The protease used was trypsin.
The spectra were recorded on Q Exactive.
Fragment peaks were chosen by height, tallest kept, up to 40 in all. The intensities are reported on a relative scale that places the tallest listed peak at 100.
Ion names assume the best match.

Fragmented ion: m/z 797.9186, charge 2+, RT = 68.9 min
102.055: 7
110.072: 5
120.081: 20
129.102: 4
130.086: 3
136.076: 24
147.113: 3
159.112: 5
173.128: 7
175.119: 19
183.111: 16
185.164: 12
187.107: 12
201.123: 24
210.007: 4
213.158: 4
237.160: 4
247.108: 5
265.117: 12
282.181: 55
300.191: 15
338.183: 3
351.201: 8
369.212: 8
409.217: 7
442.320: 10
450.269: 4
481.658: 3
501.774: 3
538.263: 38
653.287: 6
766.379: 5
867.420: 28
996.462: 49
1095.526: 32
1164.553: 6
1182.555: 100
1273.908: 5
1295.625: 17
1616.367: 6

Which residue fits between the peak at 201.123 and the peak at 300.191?
The step is 99.068; valine (V) has residue mass 99.068 and matches it.

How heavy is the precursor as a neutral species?
1593.823 Da = 2 × (m/z − 1.00728).

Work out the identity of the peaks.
[(102.055, "immonium E"), (120.081, "immonium F"), (159.112, "int. SV-CO"), (173.128, "a2"), (175.119, "y1"), (183.111, "b2-H2O"), (185.164, "int. VI-CO"), (187.107, "int. SV"), (201.123, "b2"), (213.158, "int. VI"), (282.181, "b3-H2O"), (300.191, "b3"), (409.217, "y3"), (538.263, "y4"), (653.287, "y5"), (766.379, "y6"), (867.420, "y7"), (996.462, "y8"), (1095.526, "y9"), (1164.553, "y10-H2O"), (1182.555, "y10")]

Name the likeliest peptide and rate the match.
ISVISVETLDESFR
Confidence in the match: almost certain, 99%